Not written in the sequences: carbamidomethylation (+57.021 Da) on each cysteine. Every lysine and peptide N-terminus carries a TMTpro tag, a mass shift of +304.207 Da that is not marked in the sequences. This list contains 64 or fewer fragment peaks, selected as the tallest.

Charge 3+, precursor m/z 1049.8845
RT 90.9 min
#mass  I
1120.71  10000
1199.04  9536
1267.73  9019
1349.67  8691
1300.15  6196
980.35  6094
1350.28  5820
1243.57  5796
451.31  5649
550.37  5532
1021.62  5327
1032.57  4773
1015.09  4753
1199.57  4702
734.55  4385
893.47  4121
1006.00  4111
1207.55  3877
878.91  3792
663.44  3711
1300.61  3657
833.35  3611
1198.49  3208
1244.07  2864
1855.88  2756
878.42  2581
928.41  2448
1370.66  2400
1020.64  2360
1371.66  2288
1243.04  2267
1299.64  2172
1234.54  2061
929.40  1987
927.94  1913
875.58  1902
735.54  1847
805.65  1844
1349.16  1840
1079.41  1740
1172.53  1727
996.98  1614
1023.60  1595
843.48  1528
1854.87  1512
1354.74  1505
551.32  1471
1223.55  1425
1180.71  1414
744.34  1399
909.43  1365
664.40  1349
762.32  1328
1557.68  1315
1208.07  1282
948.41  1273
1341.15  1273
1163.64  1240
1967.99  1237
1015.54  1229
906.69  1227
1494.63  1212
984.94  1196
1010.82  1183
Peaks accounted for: y1 +K (451.31), y2 +V (550.37), y3 +L (663.44), y4 +A (734.55), y5 +A (805.65), y6 +T (906.69), y8 +GG (1020.64), y9 +C (1180.71), b8 (1223.55), b9 +F (1370.66), b13 2+ (878.91), b14 +V (1854.87), b14 2+ (928.41), b15 +L (1967.99), b15 2+ (984.94), b19 2+ (1172.53), b20 2+ +A (1207.55), b21 2+ +A (1243.57), b22 2+ +L (1299.64), b23 2+ +V (1349.16), b20-H2O 2+ (1198.49), y2 M+1 (551.32), y4 M+1 (735.54)
Assignment: TEETETDLFGEQAVLCGGTAALVK (prob. 0.99)
Theoretical neutral mass: 3146.6302 Da | Mass error: +0.5 ppm | Intensity explained: 32% | Protein match: Ketol-acid reductoisomerase (NADP(+)) (ilvC, A0ABY3WLM2) | Protein's organism: Streptomyces formicae | Precursor neutral mass: 3146.632 Da | Cleavage: one end was not made by the enzyme

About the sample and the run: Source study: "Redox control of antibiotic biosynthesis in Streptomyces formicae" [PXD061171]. The sample was prepared from Streptomyces formicae. Recorded for this sample: material: whole-cell biomass; medium: SFM agar; time: 5 days growth. Digestion: trypsin. Recorded with CID fragmentation (instrument: Orbitrap Eclipse). Low-resolution MS/MS; allow 0.5 m/z on fragment masses.